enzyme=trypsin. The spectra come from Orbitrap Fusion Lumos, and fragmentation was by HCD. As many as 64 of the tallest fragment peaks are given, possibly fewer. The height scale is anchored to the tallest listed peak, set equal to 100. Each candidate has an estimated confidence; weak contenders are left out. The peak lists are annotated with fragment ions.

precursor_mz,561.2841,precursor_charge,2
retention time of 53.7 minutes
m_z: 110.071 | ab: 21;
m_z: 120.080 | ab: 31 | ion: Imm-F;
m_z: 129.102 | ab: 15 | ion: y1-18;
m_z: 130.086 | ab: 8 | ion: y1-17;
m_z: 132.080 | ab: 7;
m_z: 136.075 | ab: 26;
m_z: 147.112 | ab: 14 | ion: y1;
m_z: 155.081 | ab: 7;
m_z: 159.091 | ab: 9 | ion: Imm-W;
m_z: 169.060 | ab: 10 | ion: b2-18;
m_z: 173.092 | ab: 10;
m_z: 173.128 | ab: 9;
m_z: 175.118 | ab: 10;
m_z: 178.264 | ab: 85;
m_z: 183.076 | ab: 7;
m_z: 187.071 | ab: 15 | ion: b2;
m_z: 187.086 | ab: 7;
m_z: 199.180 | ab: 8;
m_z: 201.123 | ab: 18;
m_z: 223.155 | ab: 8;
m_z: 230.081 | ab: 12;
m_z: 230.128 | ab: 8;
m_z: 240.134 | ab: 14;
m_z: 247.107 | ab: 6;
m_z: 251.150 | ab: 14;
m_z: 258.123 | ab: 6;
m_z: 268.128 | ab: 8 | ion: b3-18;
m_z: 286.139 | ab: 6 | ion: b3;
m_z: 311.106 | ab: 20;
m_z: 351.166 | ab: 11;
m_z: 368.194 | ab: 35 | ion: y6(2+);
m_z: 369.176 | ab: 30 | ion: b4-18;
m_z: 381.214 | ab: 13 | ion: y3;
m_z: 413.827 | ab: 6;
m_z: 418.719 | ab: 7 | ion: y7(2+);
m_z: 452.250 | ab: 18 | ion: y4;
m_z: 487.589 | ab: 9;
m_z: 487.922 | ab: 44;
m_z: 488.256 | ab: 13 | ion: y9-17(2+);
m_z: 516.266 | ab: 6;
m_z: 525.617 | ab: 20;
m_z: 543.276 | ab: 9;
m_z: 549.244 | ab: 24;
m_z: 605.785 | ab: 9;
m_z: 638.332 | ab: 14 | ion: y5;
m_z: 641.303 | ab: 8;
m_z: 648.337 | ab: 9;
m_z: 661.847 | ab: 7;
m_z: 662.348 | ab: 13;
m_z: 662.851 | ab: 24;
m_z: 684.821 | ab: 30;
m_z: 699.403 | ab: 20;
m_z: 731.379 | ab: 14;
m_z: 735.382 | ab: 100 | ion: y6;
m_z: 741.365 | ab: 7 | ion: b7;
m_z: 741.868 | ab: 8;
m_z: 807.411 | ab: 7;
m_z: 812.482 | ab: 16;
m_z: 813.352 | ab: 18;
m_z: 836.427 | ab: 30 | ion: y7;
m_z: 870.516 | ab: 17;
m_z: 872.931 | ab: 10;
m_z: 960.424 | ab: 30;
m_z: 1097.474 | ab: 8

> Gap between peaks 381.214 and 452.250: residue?
Spacing 71.036 -> alanine (A), residue mass 71.037.

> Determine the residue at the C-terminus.
Lysine (K)

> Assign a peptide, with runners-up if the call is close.
EGVTPWASFK - 0.99

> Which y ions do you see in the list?
y1, y3, y4, y5, y6 and y7.

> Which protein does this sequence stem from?
A-kinase anchoring protein 12 (AKAP12, A0A2I3LMR5, Papio anubis), residues 500 to 509.

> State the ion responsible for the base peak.
The ion y6 gives the peak at m/z 735.382; it corresponds to the last 6 residues (PWASFK), charge 1+.

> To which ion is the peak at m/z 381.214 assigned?
The peak at m/z 381.214 belongs to y3, i.e. the last 3 residues (SFK), charge 1+.